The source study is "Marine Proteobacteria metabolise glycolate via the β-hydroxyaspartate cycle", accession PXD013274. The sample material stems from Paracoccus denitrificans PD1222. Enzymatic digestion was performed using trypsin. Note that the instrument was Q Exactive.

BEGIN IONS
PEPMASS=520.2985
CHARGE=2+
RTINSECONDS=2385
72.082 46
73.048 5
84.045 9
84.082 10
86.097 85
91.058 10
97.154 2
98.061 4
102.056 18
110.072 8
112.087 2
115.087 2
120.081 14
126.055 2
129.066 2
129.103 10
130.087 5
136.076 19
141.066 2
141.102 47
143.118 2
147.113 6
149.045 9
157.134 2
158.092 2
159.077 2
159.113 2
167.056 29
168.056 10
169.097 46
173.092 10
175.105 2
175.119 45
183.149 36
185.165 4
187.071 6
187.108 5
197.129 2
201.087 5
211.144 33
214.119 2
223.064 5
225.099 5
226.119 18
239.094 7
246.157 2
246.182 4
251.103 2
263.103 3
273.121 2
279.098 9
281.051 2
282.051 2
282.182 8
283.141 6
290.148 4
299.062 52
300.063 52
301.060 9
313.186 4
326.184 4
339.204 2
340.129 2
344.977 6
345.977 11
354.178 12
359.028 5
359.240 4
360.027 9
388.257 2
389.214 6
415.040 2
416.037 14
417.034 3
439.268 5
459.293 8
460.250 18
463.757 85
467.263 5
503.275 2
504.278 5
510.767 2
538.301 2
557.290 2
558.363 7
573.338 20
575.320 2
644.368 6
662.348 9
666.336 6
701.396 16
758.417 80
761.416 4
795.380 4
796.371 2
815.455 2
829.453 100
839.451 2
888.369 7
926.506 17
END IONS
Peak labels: 175.119 y1, 290.148 y2, 389.214 y3, 460.250 y4, 573.338 y5, 644.368 y6, 701.396 y7, 758.417 y8, 829.453 y9, 926.506 y10, 463.757 y10^2, 211.144 b2, 282.182 b3, 339.204 b4, 467.263 b6, 158.092 y1-17, 273.121 y2-17, 183.149 a2, 439.268 a6, 129.066 AG internal, 141.102 PA-28 internal, 169.097 PA internal, 226.119 PAG internal, 283.141 PAGG internal, 313.186 GALA internal, 354.178 PAGGA internal, 72.082 Imm-V, 86.097 Imm-L/I, 112.087 Imm-R-17
Hits:
  LPAGGALAVDR | 99%
Mods: none
Elemental formula: C45H78N14O14
Precursor mass error: +0.2 ppm
Explained intensity: 60%
Bond coverage: 10 of 10
Protein: Methylenetetrahydrofolate--tRNA-(uracil-5-)-methyltransferase TrmFO (trmFO, A1B9F0)
Protein positions: 88-98